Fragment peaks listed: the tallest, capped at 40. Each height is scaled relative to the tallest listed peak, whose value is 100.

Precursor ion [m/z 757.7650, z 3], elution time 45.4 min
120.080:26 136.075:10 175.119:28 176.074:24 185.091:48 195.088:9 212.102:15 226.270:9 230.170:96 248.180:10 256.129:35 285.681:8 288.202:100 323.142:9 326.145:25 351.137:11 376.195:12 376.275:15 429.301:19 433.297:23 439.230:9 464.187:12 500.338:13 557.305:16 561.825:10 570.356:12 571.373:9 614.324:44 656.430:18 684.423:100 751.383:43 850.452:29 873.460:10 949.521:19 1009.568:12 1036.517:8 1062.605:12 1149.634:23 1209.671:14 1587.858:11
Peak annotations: 175.119 = y(1) +R; 288.202 = y(2) +L; 557.305 = y(5) +PGD; 614.324 = y(6) +G; 751.383 = y(7) +H; 376.195 = y(7)++; 850.452 = y(8) +V; 949.521 = y(9) +V; 1062.605 = y(10) +L; 1149.634 = y(11) +S; 1587.858 = y(15); 185.091 = b(2) +(+42.01)-AA; 256.129 = b(3) +A; 684.423 = b(5) +AK(+229.16); 1009.568 = b(8) +PNN; 561.825 = b(9)++ +L; 1209.671 = b(10) +S; 656.430 = a(5); 195.088 = internal HG; 212.102 = internal PN; 326.145 = internal PNN; 429.301 = internal AK(+229.16); 439.230 = internal PNNL; 500.338 = internal AAK(+229.16); 571.373 = internal AAAK(+229.16); 230.170 = tag ion
Matches:
#1 (+42.01)-AAAAK(+229.16)PNNLSLVVHGPGDLR [very strong, 99%]
PTMs: acetylation on the N-terminus and a TMT 6/10/11-plex tag on K5 | Formula: C97[13C]4H168N29[15N]O29 | Calculated monoisotopic mass: 2270.2698 Da | Intensity explained: 80% | Backbone bonds with an ion: 13 of 19 | Protein match: Sorbitol dehydrogenase (SORD, Q00796) | Organism: Homo sapiens | Observed mass: 2270.273 Da | Residues whose order the peaks leave open: A1-A2, A4-K5, P6-N8, P16-D18

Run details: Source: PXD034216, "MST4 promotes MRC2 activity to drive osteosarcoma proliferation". Sample: Homo sapiens. The study examines how the kinase MST4 drives osteosarcoma cell proliferation. SaOS-2 osteosarcoma cells overexpressing MST4 were compared with empty-vector control cells (three dish replicates each) by TMT-labelled quantitative proteomics, with follow-up PRM validation and siRNA knockdown of candidate proteins. Sample conditions: strain: SaOS-2; material: osteosarcoma cells; tmt mix: MST4 overexpression and empty vector control, three replicates each. Proteins were digested with trypsin. The instrument in this experiment was Orbitrap Fusion; ions were fragmented by HCD.